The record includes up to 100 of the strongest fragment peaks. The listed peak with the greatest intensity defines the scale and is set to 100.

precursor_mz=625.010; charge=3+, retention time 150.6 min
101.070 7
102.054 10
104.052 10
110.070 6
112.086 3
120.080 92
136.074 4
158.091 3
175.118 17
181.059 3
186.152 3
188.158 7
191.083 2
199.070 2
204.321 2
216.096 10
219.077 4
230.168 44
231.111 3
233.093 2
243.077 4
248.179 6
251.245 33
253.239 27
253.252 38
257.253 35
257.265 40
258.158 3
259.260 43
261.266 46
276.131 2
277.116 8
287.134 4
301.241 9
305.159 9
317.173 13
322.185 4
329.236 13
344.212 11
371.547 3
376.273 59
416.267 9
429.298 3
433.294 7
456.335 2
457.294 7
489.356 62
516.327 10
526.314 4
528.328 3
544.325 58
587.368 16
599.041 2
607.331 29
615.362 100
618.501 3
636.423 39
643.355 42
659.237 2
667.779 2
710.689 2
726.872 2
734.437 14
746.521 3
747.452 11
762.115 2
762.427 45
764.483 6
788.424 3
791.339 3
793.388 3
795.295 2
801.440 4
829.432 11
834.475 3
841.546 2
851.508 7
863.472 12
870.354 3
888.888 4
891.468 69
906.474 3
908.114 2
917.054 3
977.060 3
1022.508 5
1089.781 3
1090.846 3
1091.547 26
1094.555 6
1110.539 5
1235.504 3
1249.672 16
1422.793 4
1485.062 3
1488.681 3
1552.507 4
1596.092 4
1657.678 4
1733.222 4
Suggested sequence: [TMT6plex]-VSQAFEMSQFIK[TMT6plex]
How sure: high, 99%
PTMs: a TMT 6/10/11-plex tag on the N-terminus and a TMT 6/10/11-plex tag on K12 | Monoisotopic mass: 1872.0221 Da | Matched intensity: 55% | Backbone bonds with an ion: 11 of 11 | Protein match: sphingomyelin phosphodiesterase (MGAL_10B028425, A0A8B6CYY2) | Neutral mass: 1872.008 Da
Peak labels:
| m/z | ion |
|---|---|
| 615.362 | b4 |
| 120.080 | Imm-F |
| 891.468 | b6 |
| 489.356 | y2 |
| 376.273 | y1 |
| 544.325 | b3 |
| 762.427 | b5 |
| 230.168 | cleaved tag |
| 636.423 | y3 |
| 587.368 | a4 |
| 734.437 | a5 |
| 329.236 | b1 |
| 863.472 | a6 |
| 747.452 | y4-NH3 |
| 516.327 | a3 |
| 102.054 | Imm-E |
| 216.096 | internal SQ |
| 104.052 | Imm-M |
| 416.267 | b2 |
| 301.241 | a1 |
| 277.116 | internal FE |
| 851.508 | y5 |
| 101.070 | Imm-Q |
| 764.483 | y4 |
| 1022.508 | b7 |
| 526.314 | b3-H2O |
| 287.134 | internal SQA |
| 219.077 | internal MS |
| 276.131 | internal QF |
| 191.083 | internal MS-CO |

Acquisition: This sample is of Mytilus galloprovincialis origin. Sample conditions: material: oocytes; multiplexed conditions: seawater control, DMSO 1.5 M, ethylene glycol 1.5 M, each cryoprotectant with flash freezing or monitored slow freezing; fraction: 7. Enzymatic digestion was performed using trypsin. Instrument = LTQ Orbitrap Elite.